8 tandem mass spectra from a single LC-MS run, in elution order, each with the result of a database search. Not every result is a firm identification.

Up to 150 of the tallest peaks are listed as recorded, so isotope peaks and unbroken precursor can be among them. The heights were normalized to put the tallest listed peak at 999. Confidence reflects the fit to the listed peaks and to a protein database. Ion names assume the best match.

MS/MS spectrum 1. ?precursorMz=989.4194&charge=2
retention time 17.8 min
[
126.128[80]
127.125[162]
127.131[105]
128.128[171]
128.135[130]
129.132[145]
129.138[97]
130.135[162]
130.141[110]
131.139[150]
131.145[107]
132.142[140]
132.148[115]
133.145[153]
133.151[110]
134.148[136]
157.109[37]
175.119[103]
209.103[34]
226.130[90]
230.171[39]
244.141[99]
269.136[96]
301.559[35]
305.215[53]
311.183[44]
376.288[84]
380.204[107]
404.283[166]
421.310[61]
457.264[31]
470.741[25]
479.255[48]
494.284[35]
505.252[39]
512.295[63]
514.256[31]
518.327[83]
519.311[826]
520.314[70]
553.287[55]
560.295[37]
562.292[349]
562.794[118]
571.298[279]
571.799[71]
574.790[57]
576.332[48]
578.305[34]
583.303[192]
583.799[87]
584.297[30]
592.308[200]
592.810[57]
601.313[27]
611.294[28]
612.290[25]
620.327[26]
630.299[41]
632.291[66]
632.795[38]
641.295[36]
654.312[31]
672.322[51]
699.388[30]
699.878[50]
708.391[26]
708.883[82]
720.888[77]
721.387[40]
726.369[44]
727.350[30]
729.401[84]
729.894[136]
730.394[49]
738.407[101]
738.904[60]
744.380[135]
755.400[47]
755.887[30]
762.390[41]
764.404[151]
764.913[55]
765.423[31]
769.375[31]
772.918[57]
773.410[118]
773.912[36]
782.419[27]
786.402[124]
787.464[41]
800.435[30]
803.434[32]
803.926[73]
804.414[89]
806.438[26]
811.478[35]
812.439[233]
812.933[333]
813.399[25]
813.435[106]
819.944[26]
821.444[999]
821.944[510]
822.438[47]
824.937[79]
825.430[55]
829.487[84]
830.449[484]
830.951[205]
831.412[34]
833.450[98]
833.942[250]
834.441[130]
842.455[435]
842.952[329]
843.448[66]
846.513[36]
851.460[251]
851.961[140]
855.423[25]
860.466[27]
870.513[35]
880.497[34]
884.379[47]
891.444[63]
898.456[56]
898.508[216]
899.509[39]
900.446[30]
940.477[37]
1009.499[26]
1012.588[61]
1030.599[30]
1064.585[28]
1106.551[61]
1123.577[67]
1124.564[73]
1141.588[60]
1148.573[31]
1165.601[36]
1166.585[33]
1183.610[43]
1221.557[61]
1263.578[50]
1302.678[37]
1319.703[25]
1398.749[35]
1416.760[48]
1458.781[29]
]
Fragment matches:
- y1 +R, 175.12
- b1 +(tmtpro)-V, 404.28
- b2 +D, 519.31
- b3 +G, 576.33
- b5 +PR, 829.49
- y1-H2O, 157.11
- y2-H3PO4, 244.14
- y4-H3PO4, 457.26
- y5-H3PO4, 620.33
- y7-H3PO4, 884.38
- b5-H2O, 811.48
- b6-H3PO4, 898.51
- a1, 376.29
- whole tag, 305.22
- reporter, 126.13
- reporter, 127.13
- reporter, 127.13
- reporter, 128.13
- reporter, 128.14
- reporter, 129.13
- reporter, 129.14
- reporter, 130.14
- reporter, 130.14
- reporter, 131.14
- reporter, 131.15
- reporter, 132.14
- reporter, 132.15
- reporter, 133.15
- reporter, 133.15
- reporter, 134.15
- b2+i, 520.31
- b6-H3PO4+i, 899.51
Proposed sequence: (tmtpro)-VDGPRS(ph)PS(ph)YGRS(ph)R - 65%; alternatively (tmtpro)-VDGPRS(ph)PSY(ph)GRS(ph)R - 30%
The fragments leave the site open.
Taxon: Mus musculus; Observed mass: 1976.824 Da

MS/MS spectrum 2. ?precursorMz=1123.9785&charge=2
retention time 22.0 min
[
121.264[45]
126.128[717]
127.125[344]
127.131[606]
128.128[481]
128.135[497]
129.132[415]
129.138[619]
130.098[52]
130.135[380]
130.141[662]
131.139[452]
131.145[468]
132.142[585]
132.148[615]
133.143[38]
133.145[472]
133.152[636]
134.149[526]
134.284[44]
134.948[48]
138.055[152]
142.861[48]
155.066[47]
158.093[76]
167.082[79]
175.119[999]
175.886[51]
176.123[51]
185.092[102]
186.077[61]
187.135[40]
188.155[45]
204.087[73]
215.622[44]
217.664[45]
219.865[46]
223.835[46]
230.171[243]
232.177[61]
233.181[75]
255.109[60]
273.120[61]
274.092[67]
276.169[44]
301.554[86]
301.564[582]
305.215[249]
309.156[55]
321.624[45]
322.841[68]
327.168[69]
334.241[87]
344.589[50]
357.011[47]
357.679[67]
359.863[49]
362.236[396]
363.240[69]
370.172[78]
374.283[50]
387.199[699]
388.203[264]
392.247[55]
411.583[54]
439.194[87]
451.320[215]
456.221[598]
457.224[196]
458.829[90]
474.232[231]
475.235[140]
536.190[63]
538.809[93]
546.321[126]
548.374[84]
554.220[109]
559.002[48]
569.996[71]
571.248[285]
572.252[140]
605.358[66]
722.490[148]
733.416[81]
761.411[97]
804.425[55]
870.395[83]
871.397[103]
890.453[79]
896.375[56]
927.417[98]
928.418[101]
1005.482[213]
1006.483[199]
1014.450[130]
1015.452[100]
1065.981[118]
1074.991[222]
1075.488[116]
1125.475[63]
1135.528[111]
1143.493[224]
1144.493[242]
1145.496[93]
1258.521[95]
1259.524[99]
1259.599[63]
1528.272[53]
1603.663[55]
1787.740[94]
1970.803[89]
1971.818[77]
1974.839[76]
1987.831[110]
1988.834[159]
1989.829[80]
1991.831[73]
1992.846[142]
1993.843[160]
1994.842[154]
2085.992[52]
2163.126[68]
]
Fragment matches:
- y1 +R, 175.12
- y3 +PD, 387.20
- b1 +(tmtpro)-G, 362.24
- b3 +PS, 546.32
- b5 +SQ, 761.41
- b6 +E, 890.45
- b7 +D, 1005.48
- y1-NH3, 158.09
- y2-NH3, 273.12
- y3-NH3, 370.17
- y4-H3PO4, 456.22
- y4-H2O, 536.19
- y5-H3PO4, 571.25
- y8-H3PO4, 870.40
- y9-H3PO4, 927.42
- y10-H3PO4, 1014.45
- y11-H3PO4, 1143.49
- y12-H3PO4, 1258.52
- a1, 334.24
- a5, 733.42
- internal PS-H2O, 167.08
- internal PS, 185.09
- whole tag, 305.22
- reporter, 126.13
- reporter, 127.13
- reporter, 127.13
- reporter, 128.13
- reporter, 128.14
- reporter, 129.13
- reporter, 129.14
- reporter, 130.14
- reporter, 130.14
- reporter, 131.14
- reporter, 131.15
- reporter, 132.14
- reporter, 132.15
- reporter, 133.14
- reporter, 133.15
- reporter, 133.15
- reporter, 134.15
- y1+i, 176.12
- b1+i, 363.24
- y3+i, 388.20
- y4-H3PO4+i, 457.22
- y5-H3PO4+i, 572.25
- y8-H3PO4+i, 871.40
- y9-H3PO4+i, 928.42
- b7+i, 1006.48
- y10-H3PO4+i, 1015.45
- y11-H3PO4+i, 1144.49
- y11-H3PO4+2i, 1145.50
- y12-H3PO4+i, 1259.52
Proposed sequence: (tmtpro)-GPSSQEDESGGLEDS(ph)PDR as its M+1 isotope - 99%
Monoisotopic mass: 2244.9344 Da; Intensity explained: 71%; Bond coverage: 7 of 17; Taxon: Mus musculus; Observed mass: 2245.942 Da (M+1 peak)

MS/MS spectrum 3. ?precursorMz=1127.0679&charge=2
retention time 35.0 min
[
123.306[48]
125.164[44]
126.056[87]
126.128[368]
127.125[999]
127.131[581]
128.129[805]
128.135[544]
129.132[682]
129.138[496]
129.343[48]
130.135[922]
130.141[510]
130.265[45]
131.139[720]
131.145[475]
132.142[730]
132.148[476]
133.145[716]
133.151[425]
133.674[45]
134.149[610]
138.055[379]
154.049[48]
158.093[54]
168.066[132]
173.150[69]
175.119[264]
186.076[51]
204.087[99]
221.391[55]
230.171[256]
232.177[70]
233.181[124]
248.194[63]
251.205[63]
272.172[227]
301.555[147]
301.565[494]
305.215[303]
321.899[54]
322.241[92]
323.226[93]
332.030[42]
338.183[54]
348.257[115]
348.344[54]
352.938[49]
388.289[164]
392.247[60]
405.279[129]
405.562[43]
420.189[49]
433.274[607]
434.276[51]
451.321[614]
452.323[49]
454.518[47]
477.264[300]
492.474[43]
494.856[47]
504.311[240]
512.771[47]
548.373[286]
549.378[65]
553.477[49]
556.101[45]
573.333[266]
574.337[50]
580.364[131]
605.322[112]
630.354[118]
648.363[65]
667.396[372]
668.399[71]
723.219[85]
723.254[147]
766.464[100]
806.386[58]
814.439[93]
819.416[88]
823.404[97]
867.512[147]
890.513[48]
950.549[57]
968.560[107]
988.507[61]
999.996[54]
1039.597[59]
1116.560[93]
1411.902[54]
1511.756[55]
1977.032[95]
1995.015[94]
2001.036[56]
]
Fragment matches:
- y1 +K(tmtpro), 451.32
- y2 +E, 580.36
- y3 +S, 667.40
- y4 +V, 766.46
- y5 +T, 867.51
- y6 +T, 968.56
- y7 +A, 1039.60
- b1 +(tmtpro)-Q, 433.27
- b2 +A, 504.31
- y6-H2O, 950.55
- b3-H3PO4, 573.33
- b4-H3PO4, 630.35
- b6-H3PO4, 814.44
- b8-H3PO4, 988.51
- b10-H3PO4, 1116.56
- a1, 405.28
- whole tag, 305.22
- reporter, 126.13
- reporter, 127.13
- reporter, 127.13
- reporter, 128.13
- reporter, 128.14
- reporter, 129.13
- reporter, 129.14
- reporter, 130.14
- reporter, 130.14
- reporter, 131.14
- reporter, 131.15
- reporter, 132.14
- reporter, 132.15
- reporter, 133.15
- reporter, 133.15
- reporter, 134.15
- b1+i, 434.28
- y1+i, 452.32
- b3-H3PO4+i, 574.34
- y3+i, 668.40
Proposed sequence: (tmtpro)-QAS(ph)GPSSSGAATTVSEK(tmtpro) - 60%; alternatively (tmtpro)-QASGPS(ph)SSGAATTVSEK(tmtpro) - 20%; alternatively (tmtpro)-QASGPSS(ph)SGAATTVSEK(tmtpro) - 10%; alternatively (tmtpro)-QASGPSSS(ph)GAATTVSEK(tmtpro) - 5%
The fragments leave the site open.
Observed mass: 2252.121 Da

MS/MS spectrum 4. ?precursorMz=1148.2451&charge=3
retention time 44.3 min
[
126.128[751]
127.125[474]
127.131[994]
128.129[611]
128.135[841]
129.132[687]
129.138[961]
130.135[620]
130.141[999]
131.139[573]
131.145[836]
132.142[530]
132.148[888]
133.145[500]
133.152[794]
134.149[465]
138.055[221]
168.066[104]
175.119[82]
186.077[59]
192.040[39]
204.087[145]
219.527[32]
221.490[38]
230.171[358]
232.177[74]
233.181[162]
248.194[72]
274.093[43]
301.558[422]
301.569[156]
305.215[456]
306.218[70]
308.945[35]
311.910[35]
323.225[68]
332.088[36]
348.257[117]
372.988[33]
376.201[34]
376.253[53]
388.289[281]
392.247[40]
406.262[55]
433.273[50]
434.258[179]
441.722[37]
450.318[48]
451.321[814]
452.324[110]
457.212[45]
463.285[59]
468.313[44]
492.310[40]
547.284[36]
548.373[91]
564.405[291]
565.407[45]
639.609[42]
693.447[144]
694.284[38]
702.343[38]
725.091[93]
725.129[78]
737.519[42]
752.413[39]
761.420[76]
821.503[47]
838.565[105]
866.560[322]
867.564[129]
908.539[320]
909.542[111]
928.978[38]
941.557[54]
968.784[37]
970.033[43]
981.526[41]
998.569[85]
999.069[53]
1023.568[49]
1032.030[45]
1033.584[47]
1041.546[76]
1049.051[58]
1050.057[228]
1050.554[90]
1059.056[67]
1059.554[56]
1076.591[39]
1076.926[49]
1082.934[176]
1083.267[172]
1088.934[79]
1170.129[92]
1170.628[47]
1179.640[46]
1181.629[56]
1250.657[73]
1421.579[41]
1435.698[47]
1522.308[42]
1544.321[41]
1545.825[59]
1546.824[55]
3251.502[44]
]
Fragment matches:
- y1 +K(tmtpro), 451.32
- y2 +I, 564.41
- y3 +E, 693.45
- y4 +Q, 821.50
- y5 +S, 908.54
- y6 +D, 1023.57
- y8 +AS, 1181.63
- b1 +(tmtpro)-E, 434.26
- b2 +K(tmtpro), 866.56
- y7-NH3^2, 547.28
- y9-H3PO4, 1250.66
- b10-NH3^2, 981.53
- b11-H3PO4^2, 998.57
- a1, 406.26
- a2, 838.57
- whole tag, 305.22
- reporter, 126.13
- reporter, 127.13
- reporter, 127.13
- reporter, 128.13
- reporter, 128.14
- reporter, 129.13
- reporter, 129.14
- reporter, 130.14
- reporter, 130.14
- reporter, 131.14
- reporter, 131.15
- reporter, 132.14
- reporter, 132.15
- reporter, 133.15
- reporter, 133.15
- reporter, 134.15
- whole tag+i, 306.22
- y1+i, 452.32
- y2+i, 565.41
- b2+i, 867.56
- y5+i, 909.54
- b11-H3PO4^2+i, 999.07
Proposed sequence: (tmtpro)-EK(tmtpro)PNS(ph)GGTK(tmtpro)SDS(ph)ASDSQEIK(tmtpro) as its M+1 isotope - 35%; alternatively (tmtpro)-EK(tmtpro)PNSGGTK(tmtpro)S(ph)DS(ph)ASDSQEIK(tmtpro) as its M+1 isotope - 25%; alternatively (tmtpro)-EK(tmtpro)PNSGGT(ph)K(tmtpro)SDS(ph)ASDSQEIK(tmtpro) as its M+1 isotope - 20%
The fragments leave the site open.
Observed mass: 3441.713 Da (M+1 peak)

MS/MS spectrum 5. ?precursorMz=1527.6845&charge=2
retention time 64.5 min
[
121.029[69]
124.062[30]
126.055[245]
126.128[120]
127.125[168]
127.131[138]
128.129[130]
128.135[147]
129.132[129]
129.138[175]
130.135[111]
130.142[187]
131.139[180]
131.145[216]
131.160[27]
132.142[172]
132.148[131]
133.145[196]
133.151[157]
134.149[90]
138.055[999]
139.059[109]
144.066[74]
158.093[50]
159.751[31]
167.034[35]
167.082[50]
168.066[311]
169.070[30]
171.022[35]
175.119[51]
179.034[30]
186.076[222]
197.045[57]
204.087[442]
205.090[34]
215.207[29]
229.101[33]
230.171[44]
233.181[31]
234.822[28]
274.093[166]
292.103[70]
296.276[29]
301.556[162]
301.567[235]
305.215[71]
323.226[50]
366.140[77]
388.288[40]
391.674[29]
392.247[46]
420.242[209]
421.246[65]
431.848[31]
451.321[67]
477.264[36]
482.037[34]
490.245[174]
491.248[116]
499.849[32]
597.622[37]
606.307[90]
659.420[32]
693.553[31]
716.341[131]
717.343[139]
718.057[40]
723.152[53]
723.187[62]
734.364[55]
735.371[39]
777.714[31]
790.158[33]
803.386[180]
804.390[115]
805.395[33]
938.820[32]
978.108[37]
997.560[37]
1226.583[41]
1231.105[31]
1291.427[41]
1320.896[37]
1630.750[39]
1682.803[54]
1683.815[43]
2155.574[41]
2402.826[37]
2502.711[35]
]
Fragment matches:
- y1 +R, 175.12
- y4 +PMS, 490.25
- y6 +PE, 716.34
- y11, 1226.58
- b1 +(tmtpro)-D, 420.24
- b2 +G, 477.26
- b3 +E, 606.31
- b4 +Q, 734.36
- y1-NH3, 158.09
- b4-NH3, 717.34
- b5-H3PO4, 803.39
- a1, 392.25
- whole tag, 305.22
- reporter, 126.13
- reporter, 127.13
- reporter, 127.13
- reporter, 128.13
- reporter, 128.14
- reporter, 129.13
- reporter, 129.14
- reporter, 130.14
- reporter, 130.14
- reporter, 131.14
- reporter, 131.15
- reporter, 132.14
- reporter, 132.15
- reporter, 133.15
- reporter, 133.15
- reporter, 134.15
- b1+i, 421.25
- y4+i, 491.25
- b4+i, 735.37
- b5-H3PO4+i, 804.39
- b5-H3PO4+2i, 805.40
Proposed sequence: (tmtpro)-DGEQS(ph)PSEASPSAQAGPENIPEPMSR as its M+2 isotope - 70%; alternatively (tmtpro)-DGEQSPSEAS(ph)PSAQAGPENIPEPMSR as its M+2 isotope - 10%
The fragments leave the site open.
Observed mass: 3053.354 Da (M+2 peak)

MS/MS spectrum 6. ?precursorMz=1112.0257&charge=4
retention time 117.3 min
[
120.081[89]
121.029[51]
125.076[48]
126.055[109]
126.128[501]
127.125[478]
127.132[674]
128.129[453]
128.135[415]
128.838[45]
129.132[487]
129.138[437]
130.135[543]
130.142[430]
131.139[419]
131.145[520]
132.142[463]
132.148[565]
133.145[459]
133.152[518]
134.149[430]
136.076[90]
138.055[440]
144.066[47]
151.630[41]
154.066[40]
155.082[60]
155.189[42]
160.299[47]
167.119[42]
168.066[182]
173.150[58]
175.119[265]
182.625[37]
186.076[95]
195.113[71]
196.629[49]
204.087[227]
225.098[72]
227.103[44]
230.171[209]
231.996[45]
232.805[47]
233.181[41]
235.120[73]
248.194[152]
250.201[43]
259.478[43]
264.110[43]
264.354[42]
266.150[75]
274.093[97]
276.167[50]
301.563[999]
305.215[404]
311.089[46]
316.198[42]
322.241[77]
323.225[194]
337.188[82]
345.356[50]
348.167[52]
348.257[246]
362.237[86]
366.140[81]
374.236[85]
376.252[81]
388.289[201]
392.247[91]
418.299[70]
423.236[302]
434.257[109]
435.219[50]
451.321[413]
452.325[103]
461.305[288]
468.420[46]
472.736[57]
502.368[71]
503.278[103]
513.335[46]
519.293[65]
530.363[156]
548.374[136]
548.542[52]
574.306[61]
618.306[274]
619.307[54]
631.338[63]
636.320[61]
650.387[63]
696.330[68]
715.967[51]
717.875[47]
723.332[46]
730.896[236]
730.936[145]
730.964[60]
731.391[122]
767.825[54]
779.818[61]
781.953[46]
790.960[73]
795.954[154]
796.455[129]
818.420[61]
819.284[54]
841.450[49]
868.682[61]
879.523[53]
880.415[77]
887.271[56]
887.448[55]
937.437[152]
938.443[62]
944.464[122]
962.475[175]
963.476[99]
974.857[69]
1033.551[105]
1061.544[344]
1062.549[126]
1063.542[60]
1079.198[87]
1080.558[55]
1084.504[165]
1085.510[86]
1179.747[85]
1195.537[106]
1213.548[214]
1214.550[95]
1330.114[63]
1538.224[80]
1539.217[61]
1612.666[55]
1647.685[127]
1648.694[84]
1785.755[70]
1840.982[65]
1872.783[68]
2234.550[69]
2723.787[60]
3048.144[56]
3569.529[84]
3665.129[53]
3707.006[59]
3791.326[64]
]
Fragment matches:
- y1 +R, 175.12
- y2 +T, 276.17
- y3 +F, 423.24
- y6 +GTD, 696.33
- y8 +PS, 880.42
- y9 +G, 937.44
- y10 +F, 1084.50
- y11 +E, 1213.55
- b1 +(tmtpro)-S, 392.25
- b3 +ED, 636.32
- y11-H2O, 1195.54
- y15-H3PO4, 1647.69
- b2-H2O, 503.28
- b3-H2O, 618.31
- b5-H3PO4, 818.42
- b7-H3PO4, 962.48
- b8-H3PO4, 1061.54
- b10-H3PO4^2, 795.95
- internal PPA, 266.15
- internal PPAA, 337.19
- F immonium, 120.08
- Y immonium, 136.08
- whole tag, 305.22
- reporter, 126.13
- reporter, 127.13
- reporter, 127.13
- reporter, 128.13
- reporter, 128.14
- reporter, 129.13
- reporter, 129.14
- reporter, 130.14
- reporter, 130.14
- reporter, 131.14
- reporter, 131.15
- reporter, 132.14
- reporter, 132.15
- reporter, 133.15
- reporter, 133.15
- reporter, 134.15
- b3-H2O+i, 619.31
- b10-H3PO4^2+i, 796.46
- y9+i, 938.44
- b7-H3PO4+i, 963.48
- b8-H3PO4+i, 1062.55
- y10+i, 1085.51
- y11+i, 1214.55
- y15-H3PO4+i, 1648.69
Proposed sequence: (tmtpro)-SEDLS(ph)SGVPK(tmtpro)PPAASILHSHS(ph)YSDEFGPSGTDFTR as its M+1 isotope - 20%; alternatively (tmtpro)-SEDLS(ph)SGVPK(tmtpro)PPAASILHSHSYS(ph)DEFGPSGTDFTR as its M+1 isotope - 15%; alternatively (tmtpro)-SEDLSS(ph)GVPK(tmtpro)PPAASILHSHS(ph)YSDEFGPSGTDFTR as its M+1 isotope - 10%; alternatively (tmtpro)-S(ph)EDLSSGVPK(tmtpro)PPAASILHSHS(ph)YSDEFGPSGTDFTR as its M+1 isotope - 5%
The fragments leave the site open.
Observed mass: 4444.074 Da (M+1 peak)

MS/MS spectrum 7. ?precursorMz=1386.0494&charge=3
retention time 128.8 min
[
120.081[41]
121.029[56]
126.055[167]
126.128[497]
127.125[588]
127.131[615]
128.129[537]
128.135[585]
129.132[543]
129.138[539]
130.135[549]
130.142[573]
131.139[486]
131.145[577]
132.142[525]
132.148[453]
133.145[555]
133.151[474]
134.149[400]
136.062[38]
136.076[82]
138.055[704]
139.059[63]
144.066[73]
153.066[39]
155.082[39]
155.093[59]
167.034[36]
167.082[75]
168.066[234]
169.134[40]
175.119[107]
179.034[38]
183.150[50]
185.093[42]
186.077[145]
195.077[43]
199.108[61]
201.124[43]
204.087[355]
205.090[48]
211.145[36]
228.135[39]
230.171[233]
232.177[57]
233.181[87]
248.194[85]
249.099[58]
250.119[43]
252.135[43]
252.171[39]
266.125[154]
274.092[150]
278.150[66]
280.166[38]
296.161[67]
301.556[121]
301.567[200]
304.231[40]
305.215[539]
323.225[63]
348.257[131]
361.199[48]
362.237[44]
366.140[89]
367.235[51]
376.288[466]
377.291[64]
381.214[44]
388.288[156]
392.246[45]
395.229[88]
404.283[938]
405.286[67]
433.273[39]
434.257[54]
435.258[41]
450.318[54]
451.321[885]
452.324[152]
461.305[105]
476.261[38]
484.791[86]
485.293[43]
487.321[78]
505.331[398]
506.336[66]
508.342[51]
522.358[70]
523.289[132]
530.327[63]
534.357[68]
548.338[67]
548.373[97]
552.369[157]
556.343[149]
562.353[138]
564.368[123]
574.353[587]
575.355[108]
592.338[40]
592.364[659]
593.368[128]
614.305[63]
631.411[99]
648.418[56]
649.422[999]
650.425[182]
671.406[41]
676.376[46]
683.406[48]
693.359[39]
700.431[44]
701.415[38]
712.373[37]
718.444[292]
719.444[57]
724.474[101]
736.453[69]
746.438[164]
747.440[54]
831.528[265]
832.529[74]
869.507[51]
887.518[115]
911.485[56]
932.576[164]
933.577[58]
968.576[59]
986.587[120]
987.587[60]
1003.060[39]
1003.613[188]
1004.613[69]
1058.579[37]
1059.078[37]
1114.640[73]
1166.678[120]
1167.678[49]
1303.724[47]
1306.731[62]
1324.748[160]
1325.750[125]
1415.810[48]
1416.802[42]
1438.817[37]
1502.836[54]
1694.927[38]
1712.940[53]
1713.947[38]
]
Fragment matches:
- y1 +K(tmtpro), 451.32
- y2 +T, 552.37
- y3 +P, 649.42
- b1 +(tmtpro)-V, 404.28
- b2 +T, 505.33
- b3 +S, 592.36
- b6 +PPT, 887.52
- b7 +V, 986.59
- b8 +Q, 1114.64
- b11 +STI, 1415.81
- b12 +S, 1502.84
- y2-H2O, 534.36
- y3-H2O, 631.41
- y4-H3PO4, 718.44
- y5-H3PO4, 831.53
- y6-H3PO4, 932.58
- y7-H3PO4, 1003.61
- y8-H3PO4, 1166.68
- y10-H3PO4, 1324.75
- y14-H3PO4, 1712.94
- b2-H2O, 487.32
- b3-H2O, 574.35
- b4-H2O, 671.41
- b6-H2O, 869.51
- b7-H2O, 968.58
- a1, 376.29
- a3, 564.37
- internal SP-H2O, 167.08
- internal PI-CO, 183.15
- internal SP, 185.09
- internal PT, 199.11
- internal TV, 201.12
- internal PI, 211.15
- internal VQ, 228.14
- internal HQ, 266.13
- internal PPT-H2O, 278.15
- internal PPT, 296.16
- internal PPTV, 395.23
- internal PIHQ, 476.26
- internal PPTVQ, 523.29
- internal PIHQLS, 676.38
- Y immonium, 136.08
- whole tag, 305.22
- reporter, 126.13
- reporter, 127.13
- reporter, 127.13
- reporter, 128.13
- reporter, 128.14
- reporter, 129.13
- reporter, 129.14
- reporter, 130.14
- reporter, 130.14
- reporter, 131.14
- reporter, 131.15
- reporter, 132.14
- reporter, 132.15
- reporter, 133.15
- reporter, 133.15
- reporter, 134.15
- a1+i, 377.29
- b1+i, 405.29
- y1+i, 452.32
- b2+i, 506.34
- b3-H2O+i, 575.36
- b3+i, 593.37
- y3+i, 650.43
- y4-H3PO4+i, 719.44
- y5-H3PO4+i, 832.53
- y6-H3PO4+i, 933.58
- b7+i, 987.59
- y7-H3PO4+i, 1004.61
- y8-H3PO4+i, 1167.68
- y10-H3PO4+i, 1325.75
- b11+i, 1416.80
- y14-H3PO4+i, 1713.95
Proposed sequence: (tmtpro)-VTSPPTVQSTISSS(ph)PIHQLSSTIGTYATLS(ph)PTK(tmtpro) as its M+1 isotope - 55%; alternatively (tmtpro)-VTSPPTVQSTISS(ph)SPIHQLSSTIGTYATLS(ph)PTK(tmtpro) as its M+1 isotope - 15%; alternatively (tmtpro)-VTSPPTVQS(ph)TISSSPIHQLSSTIGTYATLS(ph)PTK(tmtpro) as its M+1 isotope - 5%; alternatively (tmtpro)-VTSPPTVQSTISSSPIHQLS(ph)STIGTYATLS(ph)PTK(tmtpro) as its M+1 isotope - 5%
The fragments leave the site open.
Taxon: Mus musculus; Observed mass: 4155.126 Da (M+1 peak)

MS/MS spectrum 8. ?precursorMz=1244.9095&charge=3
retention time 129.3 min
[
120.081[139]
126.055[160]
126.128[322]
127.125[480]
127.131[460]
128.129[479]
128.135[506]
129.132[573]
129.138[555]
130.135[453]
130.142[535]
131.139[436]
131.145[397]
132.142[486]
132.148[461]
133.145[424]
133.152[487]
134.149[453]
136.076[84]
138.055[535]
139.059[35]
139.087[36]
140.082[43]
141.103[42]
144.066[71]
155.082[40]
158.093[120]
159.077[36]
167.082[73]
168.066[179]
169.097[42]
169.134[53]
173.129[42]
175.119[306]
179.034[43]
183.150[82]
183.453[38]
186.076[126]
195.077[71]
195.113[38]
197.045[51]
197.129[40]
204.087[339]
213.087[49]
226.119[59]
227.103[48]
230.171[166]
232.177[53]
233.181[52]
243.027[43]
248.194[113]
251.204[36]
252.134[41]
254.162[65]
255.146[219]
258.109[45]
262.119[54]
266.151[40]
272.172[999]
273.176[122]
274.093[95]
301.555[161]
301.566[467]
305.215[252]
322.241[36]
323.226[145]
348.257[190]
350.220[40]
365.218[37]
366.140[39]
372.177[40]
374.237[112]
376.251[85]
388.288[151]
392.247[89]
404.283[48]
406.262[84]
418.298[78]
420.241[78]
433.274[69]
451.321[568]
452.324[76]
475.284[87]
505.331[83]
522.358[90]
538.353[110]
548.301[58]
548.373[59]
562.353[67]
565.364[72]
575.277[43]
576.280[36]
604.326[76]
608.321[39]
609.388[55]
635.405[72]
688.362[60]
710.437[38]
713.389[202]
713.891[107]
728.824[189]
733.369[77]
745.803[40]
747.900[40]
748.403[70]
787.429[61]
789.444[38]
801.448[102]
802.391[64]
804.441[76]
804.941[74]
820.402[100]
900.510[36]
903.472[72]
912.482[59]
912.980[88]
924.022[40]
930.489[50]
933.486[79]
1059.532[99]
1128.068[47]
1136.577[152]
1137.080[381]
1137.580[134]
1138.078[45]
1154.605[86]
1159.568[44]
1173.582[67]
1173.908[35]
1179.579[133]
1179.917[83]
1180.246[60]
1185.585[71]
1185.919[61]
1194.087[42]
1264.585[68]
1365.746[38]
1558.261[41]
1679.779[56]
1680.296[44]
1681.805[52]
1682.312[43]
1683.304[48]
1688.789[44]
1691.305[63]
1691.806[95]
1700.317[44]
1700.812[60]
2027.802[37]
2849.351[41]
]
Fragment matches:
- y1 +R, 175.12
- y2 +P, 272.17
- y5 +SSE, 575.28
- y6 +L, 688.36
- y7 +L, 801.45
- y8 +E, 930.49
- y9 +E, 1059.53
- y10^2 +R, 608.32
- y12^2 +PI, 713.39
- b1 +(tmtpro)-S, 392.25
- y1-NH3, 158.09
- y2-H2O, 254.16
- y2-NH3, 255.15
- y8-H2O, 912.48
- y13-H3PO4^2, 747.90
- y14-H3PO4^2, 804.44
- y20-H3PO4^2, 1136.58
- y21-H3PO4^2, 1194.09
- b2-H3PO4, 475.28
- b3-H3PO4, 604.33
- b4-H3PO4, 733.37
- b5-H3PO4, 820.40
- b6-H3PO4, 933.49
- b9-H3PO4, 1264.59
- internal EEL, 372.18
- F immonium, 120.08
- whole tag, 305.22
- reporter, 126.13
- reporter, 127.13
- reporter, 127.13
- reporter, 128.13
- reporter, 128.14
- reporter, 129.13
- reporter, 129.14
- reporter, 130.14
- reporter, 130.14
- reporter, 131.14
- reporter, 131.15
- reporter, 132.14
- reporter, 132.15
- reporter, 133.15
- reporter, 133.15
- reporter, 134.15
- y2+i, 273.18
- y5+i, 576.28
- y12^2+i, 713.89
- y13-H3PO4^2+i, 748.40
- y14-H3PO4^2+i, 804.94
- y20-H3PO4^2+i, 1137.08
- y20-H3PO4^2+2i, 1137.58
- y20-H3PO4^2+3i, 1138.08
Proposed sequence: (tmtpro)-ST(ph)EESLSEDAFTESELS(ph)PIREELLSSEPR as its M+1 isotope - 65%; alternatively (tmtpro)-STEES(ph)LSEDAFTESELS(ph)PIREELLSSEPR as its M+1 isotope - 15%; alternatively (tmtpro)-S(ph)TEESLSEDAFTESELS(ph)PIREELLSSEPR as its M+1 isotope - 10%
The fragments leave the site open.
Taxon: Mus musculus; Observed mass: 3731.707 Da (M+1 peak)

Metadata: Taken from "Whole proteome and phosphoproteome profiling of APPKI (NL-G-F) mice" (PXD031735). Species of origin: Mus musculus. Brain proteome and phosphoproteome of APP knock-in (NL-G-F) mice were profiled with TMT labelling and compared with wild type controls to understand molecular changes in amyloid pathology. Sample conditions: material: brain. The proteins were cleaved with trypsin. MS2 spectra: HCD, acquired on Q Exactive HF.